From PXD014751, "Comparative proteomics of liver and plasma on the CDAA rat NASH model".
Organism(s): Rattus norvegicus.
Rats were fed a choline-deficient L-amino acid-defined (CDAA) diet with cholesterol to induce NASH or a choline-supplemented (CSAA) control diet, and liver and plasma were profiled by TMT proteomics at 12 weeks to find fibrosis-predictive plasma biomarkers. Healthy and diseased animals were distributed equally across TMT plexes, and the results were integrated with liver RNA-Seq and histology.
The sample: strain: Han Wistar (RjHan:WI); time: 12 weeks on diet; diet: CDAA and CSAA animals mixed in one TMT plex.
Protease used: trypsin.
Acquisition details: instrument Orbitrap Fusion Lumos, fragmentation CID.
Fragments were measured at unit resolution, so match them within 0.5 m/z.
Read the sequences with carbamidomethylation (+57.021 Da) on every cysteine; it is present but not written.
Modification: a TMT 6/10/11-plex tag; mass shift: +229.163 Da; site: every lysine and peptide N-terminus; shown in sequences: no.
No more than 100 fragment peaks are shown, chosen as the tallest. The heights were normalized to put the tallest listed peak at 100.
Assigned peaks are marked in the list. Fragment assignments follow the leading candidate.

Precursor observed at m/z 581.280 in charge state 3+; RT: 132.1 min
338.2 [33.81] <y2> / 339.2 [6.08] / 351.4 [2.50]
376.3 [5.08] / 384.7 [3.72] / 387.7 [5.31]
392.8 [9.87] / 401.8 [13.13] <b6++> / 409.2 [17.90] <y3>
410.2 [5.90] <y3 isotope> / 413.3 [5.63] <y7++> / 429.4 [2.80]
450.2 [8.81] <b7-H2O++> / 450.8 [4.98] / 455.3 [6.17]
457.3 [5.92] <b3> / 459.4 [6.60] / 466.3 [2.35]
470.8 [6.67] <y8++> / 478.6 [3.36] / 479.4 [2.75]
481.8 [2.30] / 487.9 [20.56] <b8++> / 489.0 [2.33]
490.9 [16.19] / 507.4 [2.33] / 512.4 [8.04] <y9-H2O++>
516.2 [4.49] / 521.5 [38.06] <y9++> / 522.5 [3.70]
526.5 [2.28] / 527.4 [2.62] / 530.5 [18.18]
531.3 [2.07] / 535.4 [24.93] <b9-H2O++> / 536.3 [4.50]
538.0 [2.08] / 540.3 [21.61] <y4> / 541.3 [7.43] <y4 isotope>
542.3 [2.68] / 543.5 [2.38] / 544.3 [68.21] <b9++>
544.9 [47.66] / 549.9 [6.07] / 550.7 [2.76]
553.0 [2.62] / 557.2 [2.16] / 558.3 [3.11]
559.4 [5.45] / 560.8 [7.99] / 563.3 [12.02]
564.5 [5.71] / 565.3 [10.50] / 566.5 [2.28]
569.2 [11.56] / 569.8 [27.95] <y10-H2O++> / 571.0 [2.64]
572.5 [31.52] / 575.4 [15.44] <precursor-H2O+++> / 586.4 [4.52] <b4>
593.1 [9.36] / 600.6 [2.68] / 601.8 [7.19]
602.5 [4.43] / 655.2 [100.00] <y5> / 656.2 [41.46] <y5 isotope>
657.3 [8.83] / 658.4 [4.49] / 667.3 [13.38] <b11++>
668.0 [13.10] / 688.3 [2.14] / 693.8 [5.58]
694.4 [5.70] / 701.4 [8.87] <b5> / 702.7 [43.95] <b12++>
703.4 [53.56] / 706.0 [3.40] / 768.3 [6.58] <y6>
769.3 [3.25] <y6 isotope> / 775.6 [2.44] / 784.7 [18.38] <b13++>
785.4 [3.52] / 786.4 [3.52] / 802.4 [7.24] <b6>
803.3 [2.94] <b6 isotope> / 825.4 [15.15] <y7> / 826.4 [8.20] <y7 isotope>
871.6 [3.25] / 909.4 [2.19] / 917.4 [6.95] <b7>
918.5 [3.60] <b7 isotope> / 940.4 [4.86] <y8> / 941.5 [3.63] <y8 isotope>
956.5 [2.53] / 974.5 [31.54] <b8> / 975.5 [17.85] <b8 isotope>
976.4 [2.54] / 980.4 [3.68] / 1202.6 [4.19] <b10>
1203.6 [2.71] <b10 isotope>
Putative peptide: VGAEDTDGIDMAYR
Chance of being right: 99%
Mods: only the fixed ones; Formula: C70[13C]4H117N18[15N]O27S; Calculated monoisotopic mass: 1740.8192 Da; Matched intensity: 61%; Bonds covered: 11 of 13; Precursor neutral mass: 1740.818 Da; Stretches of unproven order: V1-A3